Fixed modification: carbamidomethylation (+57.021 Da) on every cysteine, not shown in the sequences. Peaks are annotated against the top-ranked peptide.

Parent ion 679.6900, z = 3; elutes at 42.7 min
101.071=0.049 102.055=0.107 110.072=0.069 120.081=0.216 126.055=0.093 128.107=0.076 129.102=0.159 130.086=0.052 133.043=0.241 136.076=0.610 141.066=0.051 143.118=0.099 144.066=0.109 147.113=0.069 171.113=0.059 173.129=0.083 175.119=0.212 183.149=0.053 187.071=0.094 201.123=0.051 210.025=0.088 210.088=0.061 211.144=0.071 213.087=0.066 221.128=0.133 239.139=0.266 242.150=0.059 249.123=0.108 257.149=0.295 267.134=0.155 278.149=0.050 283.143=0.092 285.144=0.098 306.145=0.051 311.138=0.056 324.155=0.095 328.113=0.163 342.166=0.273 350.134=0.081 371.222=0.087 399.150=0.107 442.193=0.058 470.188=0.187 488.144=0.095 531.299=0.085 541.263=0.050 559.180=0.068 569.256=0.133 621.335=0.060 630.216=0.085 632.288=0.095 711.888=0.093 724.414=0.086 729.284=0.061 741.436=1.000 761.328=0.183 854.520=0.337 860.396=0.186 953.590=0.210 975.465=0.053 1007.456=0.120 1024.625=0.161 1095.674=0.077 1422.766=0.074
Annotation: 175.119: y1+ +R; 531.299: y4+ +KNN; 741.436: y6+ +PI; 371.222: y6++; 854.520: y7+ +I; 953.590: y8+ +V; 1024.625: y9+ +A; 1422.766: y13+; 711.888: y13++; 285.144: b2+ +[+42.0106]-EL; 342.166: b3+ +G; 724.414: y6-NH3+; 267.134: b2-H2O+; 324.155: b3-H2O+; 144.066: a1+; 257.149: a2+; 143.118: internal LG-CO; 171.113: internal LG; 183.149: internal IP-CO; 187.071: internal DA; 211.144: internal IP; 213.087: internal PD; 242.150: internal AAV; 328.113: internal PDD; 399.150: internal PDDA; 470.188: internal PDDAA; 488.144: internal CPDD; 569.256: internal PDDAAV; 102.055: E immonium; 133.043: C(cam) immonium
Sequence: [+42.0106]-ELGICPDDAAVIPIKNNR
Confidence in the match: very likely
Modifications: acetylation on the N-terminus; Chemical formula: C87H145N25O29S; Bond coverage: 9 of 17; Protein: Prolactin-inducible protein (PIP, P12273); Protein positions: 119-136; Residues the ladder does not order: E1-L2, I4-C5, P6-A9, P13-I14, K15-N17

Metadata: Derived from Homo sapiens. Sample details: material: ejaculated spermatozoa. Protein digestion was performed with trypsin. Ion dissociation was performed by HCD.